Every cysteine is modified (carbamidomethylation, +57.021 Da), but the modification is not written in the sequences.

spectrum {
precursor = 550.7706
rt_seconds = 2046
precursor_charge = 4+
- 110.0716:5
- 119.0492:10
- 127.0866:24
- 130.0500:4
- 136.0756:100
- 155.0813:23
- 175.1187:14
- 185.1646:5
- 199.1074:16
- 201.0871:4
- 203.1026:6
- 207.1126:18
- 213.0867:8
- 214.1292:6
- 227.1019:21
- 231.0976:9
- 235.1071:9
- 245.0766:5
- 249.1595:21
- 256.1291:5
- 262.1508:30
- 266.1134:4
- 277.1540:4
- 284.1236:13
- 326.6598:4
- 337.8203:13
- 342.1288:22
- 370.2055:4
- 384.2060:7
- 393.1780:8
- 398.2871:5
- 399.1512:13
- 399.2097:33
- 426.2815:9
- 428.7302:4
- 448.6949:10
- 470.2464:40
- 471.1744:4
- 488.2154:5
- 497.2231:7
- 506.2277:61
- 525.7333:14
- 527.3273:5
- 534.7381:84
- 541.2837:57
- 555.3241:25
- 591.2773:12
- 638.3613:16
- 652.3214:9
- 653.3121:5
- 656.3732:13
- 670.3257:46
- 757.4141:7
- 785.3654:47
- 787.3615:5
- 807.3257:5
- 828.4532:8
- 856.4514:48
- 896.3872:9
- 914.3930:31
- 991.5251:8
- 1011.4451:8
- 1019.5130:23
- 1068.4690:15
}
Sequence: GRIVETEAYLGPEDEAAHSR [99%]
PTMs: none | Formula: C93H146N28O34 | Calculated mass: 2199.0556 Da | Observed mass: 2199.053 Da | Residues whose order the peaks leave open: G1-R2, I3-V4, E7-A8
Matched peaks: 110.07 is imm(H) | 127.09 is int. GP-CO | 136.08 is imm(Y) | 155.08 is int. GP | 175.12 is y1 | 199.11 is int. PE-CO | 201.09 is int. EA | 203.10 is int. ET-CO | 207.11 is int. AY-CO | 213.09 is int. ET-H2O | 214.13 is b2 | 227.10 is int. PE | 231.10 is int. ET | 235.11 is int. AY | 245.08 is int. ED | 249.16 is int. YL-CO | 262.15 is y2 | 266.11 is int. GPE-H2O | 277.15 is int. YL | 284.12 is int. GPE | 326.66 is y6-H2O++ | 337.82 is y9+++ | 342.13 is int. PED | 384.21 is b7-H2O++ | 393.18 is y7++ | 398.29 is a4 | 399.15 is int. GPED | 399.21 is y3 | 426.28 is b4 | 428.73 is b8++ | 448.69 is y8-H2O++ | 470.25 is y4 | 471.17 is int. PEDE | 497.22 is y9-H2O++ | 506.23 is y9++ | 525.73 is y10-H2O++ | 527.33 is a5 | 534.74 is y10++ | 541.28 is y5 | 555.32 is b5 | 591.28 is y11++ | 638.36 is b6-H2O | 652.32 is y6-H2O | 656.37 is b6 | 670.33 is y6 | 828.45 is a8 | 856.45 is b8 | 896.39 is y8-H2O | 914.39 is y8 | 991.53 is a9 | 1011.45 is y9 | 1019.51 is b9 | 1068.47 is y10

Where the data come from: The sample comes from Homo sapiens. Proteins were subjected to digestion with trypsin. Precursor fragmentation: HCD.